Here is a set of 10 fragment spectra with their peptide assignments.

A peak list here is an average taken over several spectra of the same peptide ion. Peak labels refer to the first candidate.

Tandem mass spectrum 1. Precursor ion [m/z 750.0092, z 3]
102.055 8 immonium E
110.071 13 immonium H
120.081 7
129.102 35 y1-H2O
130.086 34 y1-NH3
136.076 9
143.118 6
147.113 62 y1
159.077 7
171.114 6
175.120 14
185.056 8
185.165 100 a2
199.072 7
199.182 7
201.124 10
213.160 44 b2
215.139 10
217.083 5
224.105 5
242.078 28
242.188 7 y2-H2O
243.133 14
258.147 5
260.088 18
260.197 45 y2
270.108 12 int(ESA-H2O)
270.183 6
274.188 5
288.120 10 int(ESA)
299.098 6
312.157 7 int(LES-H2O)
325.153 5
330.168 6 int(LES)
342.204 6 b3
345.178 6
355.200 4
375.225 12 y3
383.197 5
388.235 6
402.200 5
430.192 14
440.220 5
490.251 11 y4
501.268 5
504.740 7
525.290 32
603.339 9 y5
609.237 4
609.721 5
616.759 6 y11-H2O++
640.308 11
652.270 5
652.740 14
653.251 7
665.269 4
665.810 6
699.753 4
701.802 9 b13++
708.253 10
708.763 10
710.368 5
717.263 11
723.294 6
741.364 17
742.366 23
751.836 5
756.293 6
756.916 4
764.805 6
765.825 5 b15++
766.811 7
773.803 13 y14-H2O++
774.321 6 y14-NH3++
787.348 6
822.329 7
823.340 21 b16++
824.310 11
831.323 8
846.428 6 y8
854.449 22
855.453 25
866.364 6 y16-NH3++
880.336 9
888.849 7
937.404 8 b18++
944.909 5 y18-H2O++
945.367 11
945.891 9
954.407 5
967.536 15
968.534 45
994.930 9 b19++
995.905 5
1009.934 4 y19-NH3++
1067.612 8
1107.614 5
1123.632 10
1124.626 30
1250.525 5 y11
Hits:
- VLESAIANAEHNDGADIDDLK + a potassium ion in place of a proton (+37.956 Da) (site open) - secure, 99%

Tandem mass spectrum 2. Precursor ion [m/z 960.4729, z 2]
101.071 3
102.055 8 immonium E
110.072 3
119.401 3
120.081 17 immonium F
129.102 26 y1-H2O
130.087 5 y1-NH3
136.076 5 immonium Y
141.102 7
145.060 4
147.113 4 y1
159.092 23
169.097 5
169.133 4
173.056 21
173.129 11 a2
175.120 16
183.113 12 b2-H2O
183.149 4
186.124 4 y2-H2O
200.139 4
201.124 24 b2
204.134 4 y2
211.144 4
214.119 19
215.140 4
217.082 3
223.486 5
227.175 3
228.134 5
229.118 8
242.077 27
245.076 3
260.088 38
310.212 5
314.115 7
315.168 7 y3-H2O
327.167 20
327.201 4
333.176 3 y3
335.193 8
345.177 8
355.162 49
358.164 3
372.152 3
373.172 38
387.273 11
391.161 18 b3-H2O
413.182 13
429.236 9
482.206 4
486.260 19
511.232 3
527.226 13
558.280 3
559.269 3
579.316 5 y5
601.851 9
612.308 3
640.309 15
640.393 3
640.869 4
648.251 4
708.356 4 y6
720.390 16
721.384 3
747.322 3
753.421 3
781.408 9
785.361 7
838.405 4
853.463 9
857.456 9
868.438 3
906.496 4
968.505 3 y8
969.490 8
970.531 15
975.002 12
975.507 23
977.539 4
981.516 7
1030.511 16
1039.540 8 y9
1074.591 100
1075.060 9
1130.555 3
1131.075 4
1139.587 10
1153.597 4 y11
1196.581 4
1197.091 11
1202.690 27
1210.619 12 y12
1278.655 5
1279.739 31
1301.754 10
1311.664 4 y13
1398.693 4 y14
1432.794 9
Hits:
- ISY(no2)ISTGGGAFLEFVEGK - probable, 90%
Intensity explained: 18%

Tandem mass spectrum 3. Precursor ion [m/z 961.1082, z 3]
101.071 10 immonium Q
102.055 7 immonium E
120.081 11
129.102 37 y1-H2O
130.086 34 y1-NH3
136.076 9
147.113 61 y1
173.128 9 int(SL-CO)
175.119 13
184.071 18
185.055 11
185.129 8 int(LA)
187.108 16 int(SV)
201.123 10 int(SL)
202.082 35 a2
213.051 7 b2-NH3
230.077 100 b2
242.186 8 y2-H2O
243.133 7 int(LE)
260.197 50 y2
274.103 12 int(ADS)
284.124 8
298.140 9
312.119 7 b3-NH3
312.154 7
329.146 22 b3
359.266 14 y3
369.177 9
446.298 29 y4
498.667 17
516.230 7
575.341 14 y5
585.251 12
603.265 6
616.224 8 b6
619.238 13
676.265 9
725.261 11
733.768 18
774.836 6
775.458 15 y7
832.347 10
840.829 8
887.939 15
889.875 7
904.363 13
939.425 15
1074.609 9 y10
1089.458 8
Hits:
- NDVDDGVQDIQNDVNQLADSLESVLK + a potassium ion in place of a proton (+37.956 Da) (site open) - probable, 90%

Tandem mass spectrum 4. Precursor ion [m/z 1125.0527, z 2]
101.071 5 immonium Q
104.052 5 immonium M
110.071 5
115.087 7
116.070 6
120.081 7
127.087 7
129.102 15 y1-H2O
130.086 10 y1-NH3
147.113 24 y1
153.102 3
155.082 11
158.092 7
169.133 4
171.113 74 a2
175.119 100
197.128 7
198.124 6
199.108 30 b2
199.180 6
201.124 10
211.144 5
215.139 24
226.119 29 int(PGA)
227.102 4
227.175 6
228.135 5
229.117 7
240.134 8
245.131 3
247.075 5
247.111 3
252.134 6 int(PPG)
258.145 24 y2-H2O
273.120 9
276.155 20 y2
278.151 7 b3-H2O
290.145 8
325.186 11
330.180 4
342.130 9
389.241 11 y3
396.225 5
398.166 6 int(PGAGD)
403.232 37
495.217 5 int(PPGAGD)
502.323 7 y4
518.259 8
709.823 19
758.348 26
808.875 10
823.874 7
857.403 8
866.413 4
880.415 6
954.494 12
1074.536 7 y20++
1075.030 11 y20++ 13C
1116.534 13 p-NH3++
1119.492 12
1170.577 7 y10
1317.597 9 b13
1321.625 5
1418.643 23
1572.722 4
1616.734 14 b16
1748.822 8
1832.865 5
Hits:
- TPPGAGDEIQLTDAIDMLIEK with a sodium ion in place of a proton (+21.982 Da); the site is not settled - probable, 90%

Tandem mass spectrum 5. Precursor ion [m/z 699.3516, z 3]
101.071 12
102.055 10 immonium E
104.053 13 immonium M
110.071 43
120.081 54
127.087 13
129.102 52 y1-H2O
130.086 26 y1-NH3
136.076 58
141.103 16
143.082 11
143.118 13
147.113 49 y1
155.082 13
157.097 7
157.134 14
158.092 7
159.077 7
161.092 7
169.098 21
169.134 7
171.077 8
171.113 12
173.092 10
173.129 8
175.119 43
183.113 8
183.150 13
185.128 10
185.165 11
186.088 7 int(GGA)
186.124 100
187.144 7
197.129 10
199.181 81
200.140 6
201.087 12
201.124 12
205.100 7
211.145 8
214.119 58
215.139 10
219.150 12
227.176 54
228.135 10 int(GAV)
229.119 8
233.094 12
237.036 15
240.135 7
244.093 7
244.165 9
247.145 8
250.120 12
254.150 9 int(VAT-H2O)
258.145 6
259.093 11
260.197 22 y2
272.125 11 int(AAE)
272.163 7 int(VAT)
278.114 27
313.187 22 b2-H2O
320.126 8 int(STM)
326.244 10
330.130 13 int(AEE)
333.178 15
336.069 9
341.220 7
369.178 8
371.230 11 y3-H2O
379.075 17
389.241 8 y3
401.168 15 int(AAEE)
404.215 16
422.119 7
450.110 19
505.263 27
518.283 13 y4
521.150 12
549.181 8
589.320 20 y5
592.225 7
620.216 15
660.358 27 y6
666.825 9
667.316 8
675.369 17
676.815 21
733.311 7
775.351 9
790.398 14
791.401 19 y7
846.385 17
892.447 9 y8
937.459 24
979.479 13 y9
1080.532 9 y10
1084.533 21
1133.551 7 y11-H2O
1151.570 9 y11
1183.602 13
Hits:
- (bz)-IIVAC(cam)GGAVATSTMAAEEIK - secure, 99%
Intensity explained: 25%

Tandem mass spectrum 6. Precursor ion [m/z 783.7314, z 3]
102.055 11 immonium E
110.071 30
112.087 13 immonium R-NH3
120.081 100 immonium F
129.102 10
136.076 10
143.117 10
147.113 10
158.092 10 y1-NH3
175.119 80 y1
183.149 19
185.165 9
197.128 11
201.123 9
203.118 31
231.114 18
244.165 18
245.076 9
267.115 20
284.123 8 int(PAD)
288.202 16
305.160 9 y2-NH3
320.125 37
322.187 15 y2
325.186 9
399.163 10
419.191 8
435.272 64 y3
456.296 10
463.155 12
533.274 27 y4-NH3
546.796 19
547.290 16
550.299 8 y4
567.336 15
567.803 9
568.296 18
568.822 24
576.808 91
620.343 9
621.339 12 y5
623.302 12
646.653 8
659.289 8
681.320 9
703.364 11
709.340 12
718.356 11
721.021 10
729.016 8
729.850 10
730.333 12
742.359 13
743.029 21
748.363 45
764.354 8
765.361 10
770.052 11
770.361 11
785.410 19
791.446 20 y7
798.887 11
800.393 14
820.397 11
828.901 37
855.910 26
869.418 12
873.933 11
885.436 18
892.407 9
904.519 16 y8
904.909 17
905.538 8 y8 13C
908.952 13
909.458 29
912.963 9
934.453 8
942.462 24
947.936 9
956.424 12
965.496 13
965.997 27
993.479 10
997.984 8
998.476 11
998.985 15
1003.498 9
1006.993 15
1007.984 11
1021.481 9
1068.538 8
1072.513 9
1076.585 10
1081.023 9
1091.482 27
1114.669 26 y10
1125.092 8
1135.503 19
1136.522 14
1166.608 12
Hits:
- (cm)-M(ox)FENITAAPADPILGLADLFR - probable, 85%
Intensity explained: 25%

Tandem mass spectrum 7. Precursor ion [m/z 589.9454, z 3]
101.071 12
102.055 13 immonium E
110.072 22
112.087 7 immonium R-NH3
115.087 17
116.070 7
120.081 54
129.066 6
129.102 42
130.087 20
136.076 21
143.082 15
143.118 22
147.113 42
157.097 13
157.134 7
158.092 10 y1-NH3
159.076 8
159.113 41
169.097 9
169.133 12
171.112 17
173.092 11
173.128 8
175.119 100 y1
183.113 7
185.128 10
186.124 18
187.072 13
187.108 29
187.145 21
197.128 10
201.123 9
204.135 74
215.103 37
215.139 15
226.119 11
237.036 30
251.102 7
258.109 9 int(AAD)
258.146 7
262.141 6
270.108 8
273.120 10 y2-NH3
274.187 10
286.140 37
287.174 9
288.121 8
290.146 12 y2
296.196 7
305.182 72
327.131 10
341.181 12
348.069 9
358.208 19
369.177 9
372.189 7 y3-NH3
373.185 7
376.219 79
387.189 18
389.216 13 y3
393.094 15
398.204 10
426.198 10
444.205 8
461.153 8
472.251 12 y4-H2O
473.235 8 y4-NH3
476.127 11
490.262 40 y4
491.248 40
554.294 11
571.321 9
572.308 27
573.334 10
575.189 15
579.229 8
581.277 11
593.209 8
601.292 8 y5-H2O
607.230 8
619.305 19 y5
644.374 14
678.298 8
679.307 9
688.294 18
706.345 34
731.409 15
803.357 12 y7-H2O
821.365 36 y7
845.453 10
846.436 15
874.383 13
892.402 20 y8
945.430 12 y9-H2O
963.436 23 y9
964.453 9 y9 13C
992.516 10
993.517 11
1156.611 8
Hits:
- (bz)-VGAC(cam)TLVAADSETVDR - secure, 99%
Intensity explained: 22%

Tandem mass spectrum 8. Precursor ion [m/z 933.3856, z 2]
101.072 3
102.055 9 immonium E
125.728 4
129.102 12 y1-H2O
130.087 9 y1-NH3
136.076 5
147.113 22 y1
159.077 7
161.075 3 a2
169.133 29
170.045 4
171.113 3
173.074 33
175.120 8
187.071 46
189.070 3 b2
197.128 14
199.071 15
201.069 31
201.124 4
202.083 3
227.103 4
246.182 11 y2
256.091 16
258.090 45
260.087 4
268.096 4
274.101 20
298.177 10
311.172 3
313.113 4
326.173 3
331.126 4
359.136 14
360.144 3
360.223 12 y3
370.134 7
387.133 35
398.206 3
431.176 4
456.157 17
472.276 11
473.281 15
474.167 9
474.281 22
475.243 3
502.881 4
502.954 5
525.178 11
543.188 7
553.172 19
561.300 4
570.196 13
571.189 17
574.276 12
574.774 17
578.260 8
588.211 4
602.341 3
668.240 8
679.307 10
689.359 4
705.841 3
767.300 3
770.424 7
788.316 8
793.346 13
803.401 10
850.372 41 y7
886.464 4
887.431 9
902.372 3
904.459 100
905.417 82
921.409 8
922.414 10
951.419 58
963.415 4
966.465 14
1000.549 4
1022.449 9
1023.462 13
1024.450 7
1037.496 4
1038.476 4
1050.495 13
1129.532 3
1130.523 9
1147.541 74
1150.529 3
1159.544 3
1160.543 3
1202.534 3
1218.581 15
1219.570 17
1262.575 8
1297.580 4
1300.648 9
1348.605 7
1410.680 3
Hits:
- GMGES(mal)NPVTGNTC(cam)DNVK - probable, 90%
Intensity explained: 9%

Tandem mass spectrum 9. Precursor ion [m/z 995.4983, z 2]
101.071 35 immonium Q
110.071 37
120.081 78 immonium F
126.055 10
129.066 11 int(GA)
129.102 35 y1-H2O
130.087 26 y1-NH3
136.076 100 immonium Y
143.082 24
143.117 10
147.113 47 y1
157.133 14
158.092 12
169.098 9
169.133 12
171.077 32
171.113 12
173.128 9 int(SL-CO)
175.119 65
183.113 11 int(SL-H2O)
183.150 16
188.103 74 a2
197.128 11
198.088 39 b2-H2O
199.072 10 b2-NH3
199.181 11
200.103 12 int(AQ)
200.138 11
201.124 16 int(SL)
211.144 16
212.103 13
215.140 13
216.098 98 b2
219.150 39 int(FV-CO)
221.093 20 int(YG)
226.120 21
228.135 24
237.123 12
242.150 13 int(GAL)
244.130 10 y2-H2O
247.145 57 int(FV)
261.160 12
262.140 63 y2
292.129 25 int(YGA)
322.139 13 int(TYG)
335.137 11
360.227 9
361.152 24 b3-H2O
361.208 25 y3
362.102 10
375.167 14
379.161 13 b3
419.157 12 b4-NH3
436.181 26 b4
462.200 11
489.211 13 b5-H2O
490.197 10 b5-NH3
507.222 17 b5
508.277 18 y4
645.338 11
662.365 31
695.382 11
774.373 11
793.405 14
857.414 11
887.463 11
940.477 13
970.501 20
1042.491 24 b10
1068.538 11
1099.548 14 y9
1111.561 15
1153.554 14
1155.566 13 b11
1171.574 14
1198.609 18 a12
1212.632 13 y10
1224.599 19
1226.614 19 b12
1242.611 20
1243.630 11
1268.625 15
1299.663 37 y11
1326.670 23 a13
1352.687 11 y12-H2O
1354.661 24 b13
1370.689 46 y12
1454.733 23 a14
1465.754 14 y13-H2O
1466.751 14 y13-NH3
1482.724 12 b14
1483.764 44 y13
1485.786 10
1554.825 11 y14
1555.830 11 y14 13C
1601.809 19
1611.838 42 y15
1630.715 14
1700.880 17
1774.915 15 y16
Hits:
- NTYGALASLELAQQFVDK with a sodium ion in place of a proton (+21.982 Da); the site is not settled - secure, 99%

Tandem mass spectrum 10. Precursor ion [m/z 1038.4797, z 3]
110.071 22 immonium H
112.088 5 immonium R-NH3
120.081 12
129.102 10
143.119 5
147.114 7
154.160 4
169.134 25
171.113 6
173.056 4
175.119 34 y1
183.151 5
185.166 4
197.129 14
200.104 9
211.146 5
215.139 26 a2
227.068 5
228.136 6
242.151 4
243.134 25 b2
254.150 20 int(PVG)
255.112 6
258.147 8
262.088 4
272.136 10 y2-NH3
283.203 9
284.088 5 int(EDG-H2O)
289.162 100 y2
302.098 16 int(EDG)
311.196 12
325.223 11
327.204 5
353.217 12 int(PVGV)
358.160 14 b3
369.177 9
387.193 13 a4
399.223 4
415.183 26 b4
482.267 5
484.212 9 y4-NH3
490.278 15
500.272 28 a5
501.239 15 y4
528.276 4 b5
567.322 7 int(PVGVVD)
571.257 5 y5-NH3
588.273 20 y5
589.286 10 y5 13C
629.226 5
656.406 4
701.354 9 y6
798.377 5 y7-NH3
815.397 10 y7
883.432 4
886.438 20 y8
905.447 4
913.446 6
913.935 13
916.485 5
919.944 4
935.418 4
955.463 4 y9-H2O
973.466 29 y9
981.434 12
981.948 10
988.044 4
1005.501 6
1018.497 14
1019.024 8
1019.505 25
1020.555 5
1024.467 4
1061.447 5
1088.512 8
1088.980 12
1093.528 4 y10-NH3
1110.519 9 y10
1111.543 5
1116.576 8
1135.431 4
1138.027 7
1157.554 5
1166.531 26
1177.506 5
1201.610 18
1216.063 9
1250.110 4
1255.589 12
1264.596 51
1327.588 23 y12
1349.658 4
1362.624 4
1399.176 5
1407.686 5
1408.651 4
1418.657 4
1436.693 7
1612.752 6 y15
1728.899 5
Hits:
- LEDGLPVGVVDVVE(ph)GLDGC(cam)HSANISPDNR - secure, 99%
Intensity explained: 49%

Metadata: organism=Escherichia coli. Precursor fragmentation: HCD.